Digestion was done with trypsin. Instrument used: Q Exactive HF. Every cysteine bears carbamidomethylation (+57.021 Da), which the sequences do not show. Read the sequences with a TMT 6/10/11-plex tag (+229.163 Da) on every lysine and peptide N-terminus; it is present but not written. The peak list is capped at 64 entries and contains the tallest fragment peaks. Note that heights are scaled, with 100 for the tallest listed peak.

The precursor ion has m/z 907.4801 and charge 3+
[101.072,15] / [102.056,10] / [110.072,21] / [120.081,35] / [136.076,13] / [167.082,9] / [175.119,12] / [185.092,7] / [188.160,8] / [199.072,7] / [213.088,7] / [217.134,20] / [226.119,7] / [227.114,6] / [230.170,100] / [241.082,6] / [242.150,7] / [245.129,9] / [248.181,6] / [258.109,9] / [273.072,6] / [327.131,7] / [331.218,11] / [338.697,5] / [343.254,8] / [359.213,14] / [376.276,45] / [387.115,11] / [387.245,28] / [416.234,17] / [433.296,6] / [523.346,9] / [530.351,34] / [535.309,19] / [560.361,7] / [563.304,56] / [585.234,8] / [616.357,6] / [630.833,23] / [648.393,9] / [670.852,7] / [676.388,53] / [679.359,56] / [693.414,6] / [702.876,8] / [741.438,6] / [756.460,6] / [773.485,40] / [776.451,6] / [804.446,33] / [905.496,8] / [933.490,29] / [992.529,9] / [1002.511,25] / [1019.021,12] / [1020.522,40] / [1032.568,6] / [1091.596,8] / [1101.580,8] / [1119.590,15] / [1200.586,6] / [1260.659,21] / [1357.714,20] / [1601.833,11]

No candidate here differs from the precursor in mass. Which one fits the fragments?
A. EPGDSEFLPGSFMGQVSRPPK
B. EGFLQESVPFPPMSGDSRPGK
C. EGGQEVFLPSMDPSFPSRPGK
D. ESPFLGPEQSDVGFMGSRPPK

It is B, EGFLQESVPFPPMSGDSRPGK.

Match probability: 99%
Explained peaks: Q immonium (101.072), E immonium (102.056), F immonium (120.081), int. PF-28 (217.134), intact tag (230.170), int. LQ (242.150), int. PF (245.129), int. QE (258.109), a1 (331.218), b1 (359.213), y1 (376.276), y5^2 (387.245), b2 (416.234), y2 (433.296), y3 (530.351), a3 (535.309), b3 (563.304), int. PPMSGD (585.234), y10^2 (630.833), a4 (648.393), y11-17^2 (670.852), b4 (676.388), y11^2 (679.359), y5-17 (756.460), y5 (773.485), a5 (776.451), b5 (804.446), a6 (905.496), b6 (933.490), a7 (992.529), b7-18 (1002.511), b7 (1020.522), y8 (1032.568), a8 (1091.596), b8-18 (1101.580), b8 (1119.590), y10 (1260.659), y11 (1357.714), y13 (1601.833)